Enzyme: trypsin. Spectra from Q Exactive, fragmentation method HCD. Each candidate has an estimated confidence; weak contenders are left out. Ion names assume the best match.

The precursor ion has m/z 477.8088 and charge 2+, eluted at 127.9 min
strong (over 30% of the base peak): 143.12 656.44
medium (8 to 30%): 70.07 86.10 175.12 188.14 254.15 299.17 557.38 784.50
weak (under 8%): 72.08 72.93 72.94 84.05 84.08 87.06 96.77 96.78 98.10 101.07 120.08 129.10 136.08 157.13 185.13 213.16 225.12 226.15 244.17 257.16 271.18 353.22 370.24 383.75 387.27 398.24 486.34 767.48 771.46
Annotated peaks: 72.08 [Imm-V] | 84.05 [Imm-Q-NH3] | 86.10 [Imm-L/I] | 101.07 [Imm-Q] | 143.12 [a1] | 175.12 [y1] | 213.16 [int. VL] | 257.16 [y2-NH3] | 271.18 [a2] | 299.17 [b2] | 370.24 [a3] | 387.27 [y3] | 398.24 [b3] | 486.34 [y4] | 557.38 [y5] | 656.44 [y6] | 767.48 [y7-NH3] | 784.50 [y7]
Proposed peptides:
1. (+57.02)-LQVAVLVR (highly likely, 90%)
Mods: carbamidomethylation on the N-terminus; Chemical formula: C43H79N13O11; Share of listed intensity explained: 75%; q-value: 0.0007; Observed mass: 953.603 Da